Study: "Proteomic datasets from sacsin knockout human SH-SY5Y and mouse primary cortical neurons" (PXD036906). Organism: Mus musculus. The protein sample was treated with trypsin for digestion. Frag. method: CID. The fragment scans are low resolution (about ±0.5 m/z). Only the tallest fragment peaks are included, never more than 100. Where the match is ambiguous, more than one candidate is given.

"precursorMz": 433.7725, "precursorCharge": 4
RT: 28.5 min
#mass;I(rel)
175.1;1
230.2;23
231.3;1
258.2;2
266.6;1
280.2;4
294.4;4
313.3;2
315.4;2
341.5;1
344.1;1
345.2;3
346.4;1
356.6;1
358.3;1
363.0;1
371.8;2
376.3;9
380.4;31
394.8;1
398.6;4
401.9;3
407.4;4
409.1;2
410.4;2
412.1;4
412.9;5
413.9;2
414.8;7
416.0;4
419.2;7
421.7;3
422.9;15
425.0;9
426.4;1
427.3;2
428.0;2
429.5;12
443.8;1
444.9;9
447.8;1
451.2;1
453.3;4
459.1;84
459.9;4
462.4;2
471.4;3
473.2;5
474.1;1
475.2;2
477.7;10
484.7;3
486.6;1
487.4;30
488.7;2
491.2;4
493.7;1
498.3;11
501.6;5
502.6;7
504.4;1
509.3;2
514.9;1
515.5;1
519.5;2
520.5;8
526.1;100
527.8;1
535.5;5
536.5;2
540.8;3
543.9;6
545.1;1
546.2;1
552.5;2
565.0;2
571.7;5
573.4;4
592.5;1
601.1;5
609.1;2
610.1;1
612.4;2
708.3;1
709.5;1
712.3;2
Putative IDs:
* (tmt)-K(tmt)QEELNRK(tmt) [99%]
Elemental formula: C67[13C]12H137N18[15N]3O21; Mass error: -0.1 ppm; Intensity explained: 22%; Bonds covered: 6 of 7; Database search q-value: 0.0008; Measured neutral mass: 1731.061 Da
Labelled peaks: 376.3 is y(1); 380.4 is y(4) 2+; 444.9 is y(5) 2+; 509.3 is y(6) 2+; 573.4 is y(7) 2+; 422.9 is b(3) 2+; 487.4 is b(4) 2+; 543.9 is b(5) 2+; 429.5 is p-H2O 4+